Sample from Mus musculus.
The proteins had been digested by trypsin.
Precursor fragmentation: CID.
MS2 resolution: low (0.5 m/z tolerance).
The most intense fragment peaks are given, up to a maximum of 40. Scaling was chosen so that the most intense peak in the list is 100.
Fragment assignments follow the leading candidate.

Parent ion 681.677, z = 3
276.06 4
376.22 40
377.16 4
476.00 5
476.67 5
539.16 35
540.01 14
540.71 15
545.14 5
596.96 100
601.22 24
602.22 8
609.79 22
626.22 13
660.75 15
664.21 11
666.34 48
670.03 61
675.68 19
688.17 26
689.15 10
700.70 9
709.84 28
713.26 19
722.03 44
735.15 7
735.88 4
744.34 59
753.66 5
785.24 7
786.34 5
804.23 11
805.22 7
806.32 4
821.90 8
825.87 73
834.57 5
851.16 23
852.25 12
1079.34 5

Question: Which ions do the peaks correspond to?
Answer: y(4) 376.22, y(7) 601.22, y(8) 688.17, y(9) 851.16, y(13)^2 670.03, y(14)^2 713.26, b(5) 804.23, b(7) 1079.34, b(8)^2 596.96, b(10)^2 722.03, b(13)^2 834.57, y(13)-18^2 660.75, prec-18^3 675.68, y(4)+i 377.16, y(7)+i 602.22, y(8)+i 689.15, b(5)+i 805.22, y(9)+i 852.25

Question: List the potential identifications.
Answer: {"[TMT6plex]-C[Carbamidomethyl]DLSVFQLYSPAGSGGR": "99%"}

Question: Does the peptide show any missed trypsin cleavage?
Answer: Count: 0.

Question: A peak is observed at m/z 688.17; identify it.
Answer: m/z 688.17 is y(8): the last 8 residues (SPAGSGGR), charge 1+.